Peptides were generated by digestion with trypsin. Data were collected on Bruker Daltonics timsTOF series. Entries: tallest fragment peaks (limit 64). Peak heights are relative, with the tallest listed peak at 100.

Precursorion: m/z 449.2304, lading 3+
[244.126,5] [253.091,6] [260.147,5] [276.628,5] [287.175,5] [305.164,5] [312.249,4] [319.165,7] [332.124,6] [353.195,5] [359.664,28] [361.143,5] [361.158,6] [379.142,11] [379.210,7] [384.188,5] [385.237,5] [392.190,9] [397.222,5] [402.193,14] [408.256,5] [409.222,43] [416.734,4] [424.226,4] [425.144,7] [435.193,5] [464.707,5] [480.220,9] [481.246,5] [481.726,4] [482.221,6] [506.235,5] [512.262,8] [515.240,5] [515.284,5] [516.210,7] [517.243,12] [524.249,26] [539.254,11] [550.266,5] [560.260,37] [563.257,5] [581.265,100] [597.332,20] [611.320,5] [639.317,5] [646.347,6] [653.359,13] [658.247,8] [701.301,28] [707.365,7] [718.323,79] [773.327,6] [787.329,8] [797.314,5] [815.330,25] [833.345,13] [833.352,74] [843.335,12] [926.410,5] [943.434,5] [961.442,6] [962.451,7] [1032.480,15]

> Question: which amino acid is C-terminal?
Arginine, symbol R.

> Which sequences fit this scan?
IISAKDHGDSFR
Confidence in the match: 0.99

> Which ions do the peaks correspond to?
409.222 y3, 524.249 y4, 581.265 y5, 718.323 y6, 359.664 y6^2, 833.352 y7, 961.442 y8, 1032.480 y9, 560.260 y10^2, 385.237 b4, 305.164 y2-17, 392.190 y3-17, 506.235 y4-18, 563.257 y5-18, 701.301 y6-17, 815.330 y7-18, 943.434 y8-18, 253.091 DH internal, 402.193 SAKD internal, 962.451 y8+i

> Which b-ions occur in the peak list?
b4.

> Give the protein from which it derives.
Glutamate/aspartate import solute-binding protein (gltI, P37902, Escherichia coli), residues 181 to 192.